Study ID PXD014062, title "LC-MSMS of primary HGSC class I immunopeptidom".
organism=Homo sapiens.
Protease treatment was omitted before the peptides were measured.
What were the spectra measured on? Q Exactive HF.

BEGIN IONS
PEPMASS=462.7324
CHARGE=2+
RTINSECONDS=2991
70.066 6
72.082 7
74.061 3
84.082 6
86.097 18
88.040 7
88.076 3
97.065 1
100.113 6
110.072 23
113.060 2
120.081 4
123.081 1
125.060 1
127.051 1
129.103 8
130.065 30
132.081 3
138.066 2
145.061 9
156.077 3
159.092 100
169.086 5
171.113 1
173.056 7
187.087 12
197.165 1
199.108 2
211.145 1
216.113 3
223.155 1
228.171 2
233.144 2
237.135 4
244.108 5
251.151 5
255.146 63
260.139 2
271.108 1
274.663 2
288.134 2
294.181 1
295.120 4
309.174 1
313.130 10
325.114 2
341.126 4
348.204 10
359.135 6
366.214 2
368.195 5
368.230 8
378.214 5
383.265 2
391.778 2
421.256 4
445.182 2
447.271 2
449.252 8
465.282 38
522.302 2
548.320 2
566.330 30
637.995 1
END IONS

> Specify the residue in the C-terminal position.
The residue is valine (V).

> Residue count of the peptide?
The peptide is 8 residues long.

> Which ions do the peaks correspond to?
255.146: y2 +HV
368.230: y3 +L
465.282: y4 +P
233.144: y4²⁺
566.330: y5 +T
173.056: b2 +DG
359.135: b3 +W
237.135: y2-H2O
447.271: y4-H2O
548.320: y5-H2O
274.663: y5-H2O²⁺
341.126: b3-H2O
88.040: a1
145.061: a2
171.113: internal-TP-CO
199.108: internal-TP
211.145: internal-PL
216.113: internal-GW-CO
223.155: internal-LH-CO
244.108: internal-GW
251.151: internal-LH
260.139: internal-WT-CO
288.134: internal-WT
348.204: internal-PLH
449.252: internal-TPLH
70.066: P immonium
72.082: V immonium
74.061: T immonium
86.097: L/I immonium
110.072: H immonium
159.092: W immonium

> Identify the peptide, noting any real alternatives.
DGWTPLHV 98%

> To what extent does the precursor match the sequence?
The calculated m/z equals 462.7323; accordingly, the error equals +0.1 ppm.

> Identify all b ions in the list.
b2 and b3.

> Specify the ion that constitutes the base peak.
m/z 159.092 represents W immonium, namely the immonium ion of tryptophan.

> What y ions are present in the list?
y2, y3, y4 and y5.